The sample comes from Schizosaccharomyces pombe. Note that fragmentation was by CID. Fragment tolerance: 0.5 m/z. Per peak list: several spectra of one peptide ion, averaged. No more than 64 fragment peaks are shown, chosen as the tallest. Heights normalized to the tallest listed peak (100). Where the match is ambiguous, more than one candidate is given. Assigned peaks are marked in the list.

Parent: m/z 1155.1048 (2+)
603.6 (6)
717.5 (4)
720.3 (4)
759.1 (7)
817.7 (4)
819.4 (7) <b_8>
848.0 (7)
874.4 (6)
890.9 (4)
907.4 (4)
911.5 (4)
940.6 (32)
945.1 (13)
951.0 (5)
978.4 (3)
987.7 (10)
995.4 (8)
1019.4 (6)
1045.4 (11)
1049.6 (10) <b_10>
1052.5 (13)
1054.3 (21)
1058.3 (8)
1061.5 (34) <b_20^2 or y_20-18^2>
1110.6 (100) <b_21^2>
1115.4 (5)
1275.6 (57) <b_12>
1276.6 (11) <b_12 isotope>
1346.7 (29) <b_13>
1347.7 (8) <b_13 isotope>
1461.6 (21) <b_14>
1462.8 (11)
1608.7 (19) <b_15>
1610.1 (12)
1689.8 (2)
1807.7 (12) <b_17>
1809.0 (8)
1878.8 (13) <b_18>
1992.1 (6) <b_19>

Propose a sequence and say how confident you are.
VAVGIEHIDDIIADFAQALEVA, probability 0.99

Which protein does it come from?
Homocysteine synthase (met17, O13326), residues 408 to 429.